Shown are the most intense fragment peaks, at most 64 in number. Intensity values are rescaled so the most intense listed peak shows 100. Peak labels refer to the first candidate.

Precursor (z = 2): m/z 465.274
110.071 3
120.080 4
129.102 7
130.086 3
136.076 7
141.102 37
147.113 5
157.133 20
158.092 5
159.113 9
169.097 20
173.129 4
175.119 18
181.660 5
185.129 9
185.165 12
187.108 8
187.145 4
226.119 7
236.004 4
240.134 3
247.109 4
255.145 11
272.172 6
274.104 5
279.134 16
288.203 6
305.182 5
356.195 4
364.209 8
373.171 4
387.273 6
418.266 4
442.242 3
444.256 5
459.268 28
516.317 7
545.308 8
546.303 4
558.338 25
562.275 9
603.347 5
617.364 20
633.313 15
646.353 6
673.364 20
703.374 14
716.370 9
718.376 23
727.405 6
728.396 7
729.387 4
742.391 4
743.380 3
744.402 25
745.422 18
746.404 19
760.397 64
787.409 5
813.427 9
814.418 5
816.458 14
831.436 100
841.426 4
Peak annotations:
- a2, 157.133
- y5, 617.364
- y1, 175.119
- y6, 745.422
- y7, 816.458
- b2, 185.129
- y6-H2O++, 364.209
- y4, 516.317
- y6-NH3, 728.396
- y2, 288.203
- y6-H2O, 727.405
- y3, 387.273
- y1-NH3, 158.092
First choice: LAQTEVIR (prob. 99%)
Calculated monoisotopic mass: 928.5342 Da
Share of listed intensity explained: 19%
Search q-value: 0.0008
Protein: Peptide synthetase MbtF (Peptide synthase) (mbtF, O05819)
Protein's organism: Mycobacterium tuberculosis
Precursor neutral mass: 928.533 Da
Order not shown by the fragments: none
Probably co-isolated: VSADVGGGLR/2 at m/z 465.75, with b2 187.108, b4 373.171, y5 459.268, y6 558.338, y7 673.364, y8 744.402, y9 831.436

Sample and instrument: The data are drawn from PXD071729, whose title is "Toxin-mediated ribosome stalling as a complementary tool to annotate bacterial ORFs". The sample derives from Mycobacterium tuberculosis H37Rv. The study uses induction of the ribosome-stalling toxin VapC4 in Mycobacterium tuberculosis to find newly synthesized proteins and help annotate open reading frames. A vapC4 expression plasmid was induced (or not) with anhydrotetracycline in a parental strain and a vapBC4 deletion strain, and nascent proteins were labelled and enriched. The digesting enzyme was trypsin. The spectra were recorded on Orbitrap Eclipse.